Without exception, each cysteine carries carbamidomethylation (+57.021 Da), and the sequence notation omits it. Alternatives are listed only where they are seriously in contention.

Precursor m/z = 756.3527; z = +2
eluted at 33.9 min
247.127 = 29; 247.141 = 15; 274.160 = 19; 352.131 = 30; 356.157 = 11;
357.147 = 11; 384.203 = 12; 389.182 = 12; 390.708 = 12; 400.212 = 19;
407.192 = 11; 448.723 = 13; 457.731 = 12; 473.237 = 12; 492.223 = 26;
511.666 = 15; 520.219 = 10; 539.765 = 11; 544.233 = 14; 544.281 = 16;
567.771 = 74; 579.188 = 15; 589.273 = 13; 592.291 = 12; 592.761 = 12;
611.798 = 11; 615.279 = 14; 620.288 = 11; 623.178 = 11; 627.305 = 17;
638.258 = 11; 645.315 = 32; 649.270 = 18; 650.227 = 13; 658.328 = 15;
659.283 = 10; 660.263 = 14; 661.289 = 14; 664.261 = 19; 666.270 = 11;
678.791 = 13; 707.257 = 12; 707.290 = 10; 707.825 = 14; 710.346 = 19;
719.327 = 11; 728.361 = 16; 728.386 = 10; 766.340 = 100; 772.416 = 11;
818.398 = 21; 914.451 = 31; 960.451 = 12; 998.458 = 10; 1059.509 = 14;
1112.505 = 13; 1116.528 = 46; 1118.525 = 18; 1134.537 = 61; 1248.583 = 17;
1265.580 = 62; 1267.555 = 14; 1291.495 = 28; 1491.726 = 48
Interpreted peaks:
* 247.127 = y2
* 766.340 = y7
* 1112.505 = y11
* 400.212 = b5
* 544.281 = b7
* 645.315 = b8
* 914.451 = b11
* 1134.537 = b13
* 1265.580 = b14
* 627.305 = b8-H2O
* 728.361 = b9-H2O
* 1059.509 = b12-H2O
* 1116.528 = b13-H2O
* 352.131 = int YGM
* 389.182 = int PAYG
* 520.219 = int PAYGM
Top hit: IGGTASGTTPAYGMID
Probability: 0.90
Modified residues: none | Formula: C64H102N16O24S | Theoretical neutral mass: 1510.6974 Da | Intensity explained: 40% | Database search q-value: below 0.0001 | Protein match: TonB-dependent outer membrane receptor ChvT (chvT, A0A0H3CCA6) | Neutral mass: 1510.691 Da | Specificity: one end was not made by the enzyme | Order taken from the database: I1-A5, S6-G7, P10-A11, Y12-G13, I15-D16

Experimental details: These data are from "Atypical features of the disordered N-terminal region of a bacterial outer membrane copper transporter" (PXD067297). Sampled organism(s): Caulobacter vibrioides NA1000. The sample: strain: NA1000; medium: PYE. The protein sample was treated with trypsin for digestion. Mass spectrometer: timsTOF Pro.